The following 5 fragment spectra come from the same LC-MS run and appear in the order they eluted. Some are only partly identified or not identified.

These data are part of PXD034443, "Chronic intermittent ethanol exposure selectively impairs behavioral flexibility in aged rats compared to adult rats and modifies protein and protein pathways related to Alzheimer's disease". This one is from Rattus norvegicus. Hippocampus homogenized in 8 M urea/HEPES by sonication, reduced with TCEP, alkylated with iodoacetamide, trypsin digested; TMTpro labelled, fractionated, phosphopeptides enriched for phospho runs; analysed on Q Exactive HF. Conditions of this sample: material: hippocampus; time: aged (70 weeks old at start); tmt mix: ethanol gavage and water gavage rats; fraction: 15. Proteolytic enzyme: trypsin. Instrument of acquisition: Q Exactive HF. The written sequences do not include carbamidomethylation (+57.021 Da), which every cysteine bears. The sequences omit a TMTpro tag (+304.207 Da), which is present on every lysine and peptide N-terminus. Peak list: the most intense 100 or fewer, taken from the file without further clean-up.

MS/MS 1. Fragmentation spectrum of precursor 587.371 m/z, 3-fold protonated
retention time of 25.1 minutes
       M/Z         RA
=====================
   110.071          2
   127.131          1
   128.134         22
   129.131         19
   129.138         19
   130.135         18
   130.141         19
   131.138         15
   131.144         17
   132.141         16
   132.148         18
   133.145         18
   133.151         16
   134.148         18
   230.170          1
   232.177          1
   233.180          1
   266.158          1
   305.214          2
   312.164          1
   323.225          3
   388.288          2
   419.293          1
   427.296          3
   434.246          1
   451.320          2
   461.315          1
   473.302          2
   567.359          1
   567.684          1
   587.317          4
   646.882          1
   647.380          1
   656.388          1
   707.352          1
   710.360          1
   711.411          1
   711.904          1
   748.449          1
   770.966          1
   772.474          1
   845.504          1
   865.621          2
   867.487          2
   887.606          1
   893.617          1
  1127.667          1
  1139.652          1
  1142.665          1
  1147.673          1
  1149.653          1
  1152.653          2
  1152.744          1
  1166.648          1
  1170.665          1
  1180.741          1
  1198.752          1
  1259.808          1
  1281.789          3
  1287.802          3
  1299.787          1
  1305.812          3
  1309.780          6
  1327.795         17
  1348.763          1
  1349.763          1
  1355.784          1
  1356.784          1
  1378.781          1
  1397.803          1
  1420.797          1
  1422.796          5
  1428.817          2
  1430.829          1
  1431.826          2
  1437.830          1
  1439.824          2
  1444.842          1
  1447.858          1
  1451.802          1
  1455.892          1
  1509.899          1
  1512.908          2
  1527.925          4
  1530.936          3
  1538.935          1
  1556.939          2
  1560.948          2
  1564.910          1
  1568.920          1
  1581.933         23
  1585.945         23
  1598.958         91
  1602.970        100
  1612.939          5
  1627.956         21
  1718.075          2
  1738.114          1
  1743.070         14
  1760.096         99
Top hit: RKPPAEK with a sodium ion in place of a proton (+21.982 Da) (unlocalised)
Confidence: speculative, 30%
Next best: anything else - fair, 70%
Peak assignments:
451.32 y1
867.49 y5
434.25 y5++
1299.79 y6
461.32 b1
893.62 b2
1309.78 b6
1281.79 y6-H2O
646.88 b6-NH3++
865.62 a2
1760.10 prec
305.21 whole tag
127.13 reporter ion
128.13 reporter ion
129.13 reporter ion
129.14 reporter ion
130.14 reporter ion
130.14 reporter ion
131.14 reporter ion
131.14 reporter ion
132.14 reporter ion
132.15 reporter ion
133.15 reporter ion
133.15 reporter ion
134.15 reporter ion
647.38 b6-NH3++ 13C

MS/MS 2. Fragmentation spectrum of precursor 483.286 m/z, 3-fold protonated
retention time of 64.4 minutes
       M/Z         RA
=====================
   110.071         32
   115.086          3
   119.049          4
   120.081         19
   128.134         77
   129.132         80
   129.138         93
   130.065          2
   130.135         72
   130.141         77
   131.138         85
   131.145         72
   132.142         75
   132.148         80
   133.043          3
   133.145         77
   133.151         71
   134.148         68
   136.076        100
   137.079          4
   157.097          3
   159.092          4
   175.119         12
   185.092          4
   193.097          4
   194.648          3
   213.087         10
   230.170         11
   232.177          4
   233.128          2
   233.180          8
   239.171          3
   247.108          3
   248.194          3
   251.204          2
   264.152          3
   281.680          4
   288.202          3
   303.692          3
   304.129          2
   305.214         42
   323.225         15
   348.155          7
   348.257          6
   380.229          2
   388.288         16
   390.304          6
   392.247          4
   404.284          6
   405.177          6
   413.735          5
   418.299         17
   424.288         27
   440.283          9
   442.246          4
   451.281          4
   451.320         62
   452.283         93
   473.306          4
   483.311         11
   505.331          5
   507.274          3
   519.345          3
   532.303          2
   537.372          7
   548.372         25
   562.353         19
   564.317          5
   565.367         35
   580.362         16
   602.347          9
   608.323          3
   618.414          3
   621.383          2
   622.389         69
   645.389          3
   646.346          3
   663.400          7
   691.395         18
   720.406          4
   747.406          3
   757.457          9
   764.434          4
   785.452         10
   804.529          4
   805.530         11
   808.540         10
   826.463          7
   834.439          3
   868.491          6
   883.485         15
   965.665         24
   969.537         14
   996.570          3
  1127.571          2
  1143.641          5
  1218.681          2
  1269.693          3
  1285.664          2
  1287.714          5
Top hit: FLGYT[-18.0106]EK
Confidence: good, 85%
Next best: anything else - speculative, 15%
Peak assignments:
451.32 y1
580.36 y2
663.40 y3
826.46 y4
413.74 y4++
883.49 y5
442.25 y5++
996.57 y6
452.28 b1
565.37 b2
622.39 b3
785.45 b4
868.49 b5
562.35 y2-H2O
281.68 y2-H2O++
645.39 y3-H2O
424.29 a1
537.37 a2
757.46 a4
185.09 internal T[-18.0106]E-CO
213.09 internal T[-18.0106]E
247.11 internal YT[-18.0106]
304.13 internal GYT[-18.0106]
120.08 imm F
136.08 imm Y
305.21 whole tag
128.13 reporter ion
129.13 reporter ion
129.14 reporter ion
130.14 reporter ion
130.14 reporter ion
131.14 reporter ion
131.15 reporter ion
132.14 reporter ion
132.15 reporter ion
133.15 reporter ion
133.15 reporter ion
134.15 reporter ion
137.08 imm Y 13C

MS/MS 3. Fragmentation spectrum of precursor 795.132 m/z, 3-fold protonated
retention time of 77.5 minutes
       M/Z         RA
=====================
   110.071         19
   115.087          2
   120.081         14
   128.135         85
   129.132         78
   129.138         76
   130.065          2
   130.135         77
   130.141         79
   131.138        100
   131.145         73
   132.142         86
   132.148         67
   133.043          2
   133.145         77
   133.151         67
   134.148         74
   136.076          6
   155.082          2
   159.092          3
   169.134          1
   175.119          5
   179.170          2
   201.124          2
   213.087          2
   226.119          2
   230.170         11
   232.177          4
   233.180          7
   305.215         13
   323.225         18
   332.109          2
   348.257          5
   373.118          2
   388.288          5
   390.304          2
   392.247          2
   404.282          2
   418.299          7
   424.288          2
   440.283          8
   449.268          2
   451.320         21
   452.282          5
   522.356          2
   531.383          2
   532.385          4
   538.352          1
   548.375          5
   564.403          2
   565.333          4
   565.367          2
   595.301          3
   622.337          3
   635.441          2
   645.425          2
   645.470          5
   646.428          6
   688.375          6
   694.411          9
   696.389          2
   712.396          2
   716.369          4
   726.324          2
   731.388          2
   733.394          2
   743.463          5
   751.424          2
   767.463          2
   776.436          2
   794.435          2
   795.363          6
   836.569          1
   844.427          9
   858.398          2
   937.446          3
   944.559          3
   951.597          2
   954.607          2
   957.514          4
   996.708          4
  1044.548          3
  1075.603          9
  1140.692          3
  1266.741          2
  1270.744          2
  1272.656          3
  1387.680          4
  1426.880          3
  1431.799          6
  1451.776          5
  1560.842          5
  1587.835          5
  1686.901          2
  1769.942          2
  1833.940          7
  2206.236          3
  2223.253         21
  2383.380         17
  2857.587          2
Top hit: NQWQ[-17.0265]LSLDDLKK
Confidence: tentative, 40%
Next best: N[-17.0265]QWQLSLDDLKK - speculative, 25%; NQ[-17.0265]WQLSLDDLKK - speculative, 10%; anything else - speculative, 25%
Too few site-determining ions to place the modification firmly.
Peak assignments for the first candidate:
451.32 y1
996.71 y3
1426.88 y7
733.39 b3
844.43 b4
957.51 b5
1044.55 b6
1272.66 b8
1387.68 b9
716.37 b3-NH3
2383.38 prec
159.09 imm W
305.22 whole tag
128.14 reporter ion
129.13 reporter ion
129.14 reporter ion
130.14 reporter ion
130.14 reporter ion
131.14 reporter ion
131.15 reporter ion
132.14 reporter ion
132.15 reporter ion
133.15 reporter ion
133.15 reporter ion
134.15 reporter ion

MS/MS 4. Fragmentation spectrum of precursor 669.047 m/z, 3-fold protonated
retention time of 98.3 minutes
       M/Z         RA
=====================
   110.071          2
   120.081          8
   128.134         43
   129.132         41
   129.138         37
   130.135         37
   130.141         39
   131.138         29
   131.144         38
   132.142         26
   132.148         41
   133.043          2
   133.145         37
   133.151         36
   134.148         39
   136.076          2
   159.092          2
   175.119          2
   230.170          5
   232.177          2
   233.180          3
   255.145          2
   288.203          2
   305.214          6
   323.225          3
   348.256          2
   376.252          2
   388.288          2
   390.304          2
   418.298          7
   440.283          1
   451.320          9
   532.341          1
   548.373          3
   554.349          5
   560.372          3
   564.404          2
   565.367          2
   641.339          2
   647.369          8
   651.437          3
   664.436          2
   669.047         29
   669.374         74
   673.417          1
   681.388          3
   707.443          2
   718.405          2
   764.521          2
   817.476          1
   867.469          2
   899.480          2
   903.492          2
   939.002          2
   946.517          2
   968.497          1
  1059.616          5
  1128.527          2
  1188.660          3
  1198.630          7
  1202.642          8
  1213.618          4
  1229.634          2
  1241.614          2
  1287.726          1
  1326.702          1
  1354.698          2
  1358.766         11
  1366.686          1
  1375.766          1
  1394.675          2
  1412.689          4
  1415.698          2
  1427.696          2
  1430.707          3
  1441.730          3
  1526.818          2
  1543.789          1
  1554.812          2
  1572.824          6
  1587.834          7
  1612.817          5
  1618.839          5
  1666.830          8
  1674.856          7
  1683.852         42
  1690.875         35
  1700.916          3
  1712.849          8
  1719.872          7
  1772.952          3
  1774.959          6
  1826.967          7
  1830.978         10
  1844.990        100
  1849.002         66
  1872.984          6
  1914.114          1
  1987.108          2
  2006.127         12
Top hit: INDAVECLLSLK, carrying a sodium ion in place of a proton (+21.982 Da) at an undetermined site
Confidence: tentative, 40%
Next best: anything else - tentative, 60%
Peak assignments:
451.32 y1
564.40 y2
651.44 y3
764.52 y4
1188.66 y7
1287.73 y8
1358.77 y9
1587.83 y11
418.30 b1
532.34 b2
647.37 b3
718.41 b4
817.48 b5
968.50 b6
1128.53 b7
1241.61 b8
1354.70 b9
1441.73 b10
1554.81 b11
390.30 a1
1213.62 a8
1326.70 a9
1526.82 a11
669.05 prec+++
133.04 imm C(cam)
305.21 whole tag
128.13 reporter ion
129.13 reporter ion
129.14 reporter ion
130.14 reporter ion
130.14 reporter ion
131.14 reporter ion
131.14 reporter ion
132.14 reporter ion
132.15 reporter ion
133.15 reporter ion
133.15 reporter ion
134.15 reporter ion

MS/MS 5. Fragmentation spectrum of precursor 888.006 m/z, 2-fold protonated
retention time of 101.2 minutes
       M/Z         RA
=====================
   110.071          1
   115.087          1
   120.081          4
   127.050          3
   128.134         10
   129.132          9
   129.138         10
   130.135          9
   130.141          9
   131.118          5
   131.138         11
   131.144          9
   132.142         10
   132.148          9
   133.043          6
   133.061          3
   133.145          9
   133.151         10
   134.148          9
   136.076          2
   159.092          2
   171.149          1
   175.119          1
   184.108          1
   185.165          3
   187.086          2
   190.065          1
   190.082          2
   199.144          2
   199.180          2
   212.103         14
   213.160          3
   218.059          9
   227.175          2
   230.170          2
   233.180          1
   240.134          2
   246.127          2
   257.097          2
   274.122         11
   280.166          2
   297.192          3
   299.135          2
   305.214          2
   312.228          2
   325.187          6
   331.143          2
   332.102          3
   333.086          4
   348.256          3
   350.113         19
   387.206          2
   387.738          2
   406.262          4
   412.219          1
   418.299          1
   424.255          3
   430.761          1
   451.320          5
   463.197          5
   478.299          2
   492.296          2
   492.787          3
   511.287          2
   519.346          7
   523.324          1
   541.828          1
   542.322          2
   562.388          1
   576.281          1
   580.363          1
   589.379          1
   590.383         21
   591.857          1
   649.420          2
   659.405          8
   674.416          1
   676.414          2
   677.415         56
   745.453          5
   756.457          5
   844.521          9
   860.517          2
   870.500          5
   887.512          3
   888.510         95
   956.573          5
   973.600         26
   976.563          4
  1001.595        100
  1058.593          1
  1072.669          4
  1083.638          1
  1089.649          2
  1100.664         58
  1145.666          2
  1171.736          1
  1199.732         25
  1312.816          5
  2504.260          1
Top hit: TLASPNIVVILCGN
Confidence: firm, 99%
Next best: none close
Peak assignments:
190.08 y2
350.11 y3
463.20 y4
576.28 y5
406.26 b1
519.35 b2
590.38 b3
677.42 b4
1001.60 b7
1100.66 b8
1199.73 b9
1312.82 b10
332.10 y3-H2O
333.09 y3-NH3
659.41 b4-H2O
756.46 b5-H2O
870.50 b6-H2O
1083.64 b8-NH3
562.39 a3
649.42 a4
973.60 a7
1072.67 a8
1171.74 a9
171.15 internal VV-CO
184.11 internal PN-CO
185.17 internal IV-CO
190.07 internal CG-CO
199.14 internal VV
199.18 internal IL-CO
212.10 internal PN
213.16 internal IV
218.06 internal CG
227.18 internal IL
246.13 internal LC-CO
274.12 internal LC
299.14 internal SPN
312.23 internal IVV
325.19 internal PNI
331.14 internal LCG
387.21 internal ILC
412.22 internal SPNI
424.26 internal PNIV
523.32 internal PNIVV
133.04 imm C(cam)
305.21 whole tag
128.13 reporter ion
129.13 reporter ion
129.14 reporter ion
130.14 reporter ion
130.14 reporter ion
131.14 reporter ion
131.14 reporter ion
132.14 reporter ion
132.15 reporter ion
133.15 reporter ion
133.15 reporter ion
134.15 reporter ion